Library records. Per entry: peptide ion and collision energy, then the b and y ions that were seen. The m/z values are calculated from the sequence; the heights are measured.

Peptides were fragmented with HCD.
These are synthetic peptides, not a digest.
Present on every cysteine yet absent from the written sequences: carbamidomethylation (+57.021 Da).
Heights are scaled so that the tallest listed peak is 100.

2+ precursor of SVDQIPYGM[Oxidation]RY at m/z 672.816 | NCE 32
	187.108, 29% "b2"
	302.135, 13% "b3"
	338.182, 2% "y2"
	401.681, 5% "y6++"
	430.193, 22% "b4"
	542.239, 4% "y4"
	543.277, 5% "b5"
	705.302, 4% "y5"
	802.355, 100% "y6"
	915.439, 7% "y7"
	1043.498, 2% "y8"
	1158.525, 5% "y9"

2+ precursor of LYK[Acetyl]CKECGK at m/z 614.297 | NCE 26
	147.113, 6% "y1"
	204.134, 12% "y2"
	277.155, 15% "b2"
	364.165, 20% "y3"
	447.260, 26% "b3"
	476.223, 85% "y7++"
	493.208, 12% "y4"
	541.244, 1% "b8++"
	557.755, 100% "y8++"
	607.291, 4% "b4"
	621.302, 14% "y5"
	735.386, 3% "b5"
	781.333, 51% "y6"
	864.428, 10% "b6"
	951.439, 55% "y7"
	1024.459, 7% "b7"
	1081.480, 5% "b8"
	1114.502, 5% "y8"

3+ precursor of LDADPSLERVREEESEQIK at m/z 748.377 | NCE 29
	147.113, 21% "y1"
	229.118, 18% "b2"
	260.197, 6% "y2"
	415.182, 18% "b4"
	604.330, 3% "y5"
	701.868, 9% "y11++"
	820.400, 3% "b14++"
	914.974, 100% "y15++"
	928.437, 30% "b16++"
	992.466, 67% "b17++"
	1008.006, 12% "y17++"
	1049.008, 42% "b18++"
	1065.519, 18% "y18++"

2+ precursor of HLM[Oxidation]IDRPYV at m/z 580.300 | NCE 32
	118.086, 6% "y1"
	251.150, 100% "b2"
	281.150, 3% "y2"
	378.202, 10% "y3"
	391.703, 6% "b6++"
	398.186, 4% "b3"
	440.229, 3% "b7++"
	521.761, 10% "b8++"
	534.303, 24% "y4"
	626.297, 4% "b5"
	649.330, 11% "y5"
	762.414, 35% "y6"
	782.398, 4% "b6"
	909.450, 62% "y7"
	1022.534, 30% "y8"

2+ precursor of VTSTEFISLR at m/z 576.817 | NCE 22
	175.119, 4% "y1"
	201.123, 62% "b2"
	288.155, 1% "b3"
	288.203, 4% "y2"
	375.235, 24% "y3"
	389.203, 3% "b4"
	433.243, 2% "y7++"
	476.759, 11% "y8++"
	488.319, 16% "y4"
	518.246, 8% "b5"
	527.282, 14% "y9++"
	635.388, 34% "y5"
	665.314, 4% "b6"
	764.430, 20% "y6"
	778.398, 3% "b7"
	865.478, 20% "y7"
	952.510, 100% "y8"
	1053.557, 16% "y9"

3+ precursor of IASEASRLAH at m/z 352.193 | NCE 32
	156.077, 100% "y1"
	185.128, 11% "b2"
	227.114, 15% "y2"
	327.688, 11% "y6++"
	340.198, 4% "y3"
	392.209, 13% "y7++"
	435.725, 33% "y8++"
	471.244, 10% "y9++"
	496.299, 5% "y4"
	583.331, 29% "y5"
	654.368, 74% "y6"
	715.373, 27% "b7"
	783.411, 32% "y7"
	870.443, 12% "y8"

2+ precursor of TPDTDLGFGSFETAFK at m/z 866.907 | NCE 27
	147.113, 11% "y1"
	199.108, 15% "b2"
	294.181, 21% "y2"
	314.135, 31% "b3"
	365.218, 11% "y3"
	415.182, 17% "b4"
	466.266, 19% "y4"
	530.209, 44% "b5"
	595.309, 7% "y5"
	643.293, 26% "b6"
	700.315, 10% "b7"
	742.377, 8% "y6"
	816.383, 44% "y15++"
	829.409, 17% "y7"
	847.383, 12% "b8"
	886.430, 58% "y8"
	904.405, 2% "b9"
	991.437, 3% "b10"
	1033.499, 30% "y9"
	1090.520, 100% "y10"
	1138.505, 2% "b11"
	1203.604, 32% "y11"
	1267.548, 4% "b12"
	1318.631, 23% "y12"
	1368.595, 1% "b13"
	1419.679, 16% "y13"
	1439.633, 4% "b14"
	1534.706, 16% "y14"
	1586.701, 1% "b15"